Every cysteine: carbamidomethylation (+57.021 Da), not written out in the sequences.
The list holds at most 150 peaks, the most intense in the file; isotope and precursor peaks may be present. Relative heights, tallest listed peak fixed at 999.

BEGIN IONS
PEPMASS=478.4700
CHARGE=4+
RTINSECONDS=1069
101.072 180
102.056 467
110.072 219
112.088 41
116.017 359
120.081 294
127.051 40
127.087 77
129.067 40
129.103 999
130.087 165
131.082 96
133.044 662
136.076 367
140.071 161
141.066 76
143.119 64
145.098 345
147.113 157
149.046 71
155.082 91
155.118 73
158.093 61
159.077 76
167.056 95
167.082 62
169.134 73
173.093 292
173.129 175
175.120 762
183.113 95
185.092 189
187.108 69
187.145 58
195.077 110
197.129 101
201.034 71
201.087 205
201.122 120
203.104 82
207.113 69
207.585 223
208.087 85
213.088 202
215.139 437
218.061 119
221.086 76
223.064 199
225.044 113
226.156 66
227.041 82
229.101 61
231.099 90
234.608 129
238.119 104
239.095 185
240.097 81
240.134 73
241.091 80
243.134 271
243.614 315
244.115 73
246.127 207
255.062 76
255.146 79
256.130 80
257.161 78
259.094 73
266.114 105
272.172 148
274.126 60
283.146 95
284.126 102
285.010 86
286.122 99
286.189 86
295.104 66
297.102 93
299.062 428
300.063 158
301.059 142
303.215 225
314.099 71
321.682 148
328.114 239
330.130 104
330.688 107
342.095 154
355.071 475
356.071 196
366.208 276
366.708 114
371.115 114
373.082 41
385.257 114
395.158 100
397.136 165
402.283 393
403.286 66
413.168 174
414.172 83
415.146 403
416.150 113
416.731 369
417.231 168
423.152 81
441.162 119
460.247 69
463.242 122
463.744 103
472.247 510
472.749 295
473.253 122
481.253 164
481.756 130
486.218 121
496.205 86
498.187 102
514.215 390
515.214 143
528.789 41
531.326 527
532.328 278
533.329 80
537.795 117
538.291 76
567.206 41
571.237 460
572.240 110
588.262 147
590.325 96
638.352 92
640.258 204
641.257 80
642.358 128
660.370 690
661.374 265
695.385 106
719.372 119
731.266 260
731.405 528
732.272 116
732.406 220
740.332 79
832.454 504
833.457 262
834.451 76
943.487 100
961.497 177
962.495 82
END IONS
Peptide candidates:
* (ac)-M(ox)EDSVGCLETAEEVKR (confidence 0.90)
Elemental formula: C76H127N21O32S2
Error: +5.8 ppm
Matched intensity: 36%
Protein's organism: Homo sapiens
Assignments: Imm-E at 102.056, Imm-R-NH3 at 112.088, Imm-C(cam) at 133.044, y1-NH3 at 158.093, y1 at 175.120, y4-H2O++ at 257.161, y2-NH3 at 286.189, y2 at 303.215, y5-H2O++ at 321.682, internal AEE at 330.130, y5++ at 330.688, y6++ at 366.208, y6++ M+1 at 366.708, y3-NH3 at 385.257, y3 at 402.283, y3 M+1 at 403.286, y7++ at 416.731, y7++ M+1 at 417.231, y8-H2O++ at 472.247, y8-H2O++ M+1 at 472.749, y8-H2O++ M+2 at 473.253, y8++ at 481.253, y8++ M+1 at 481.756, y9-H2O++ at 528.789, y4 at 531.326, y4 M+1 at 532.328, y4 M+2 at 533.329, y9++ at 537.795, y5-H2O at 642.358, y5 at 660.370, y5 M+1 at 661.374, y6 at 731.405, y6 M+1 at 732.406, y7 at 832.454, y7 M+1 at 833.457, y8-H2O at 943.487, y8 at 961.497, y8 M+1 at 962.495

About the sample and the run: The biological source of the sample is Homo sapiens. Proteins were subjected to digestion with trypsin. Precursors were fragmented using HCD.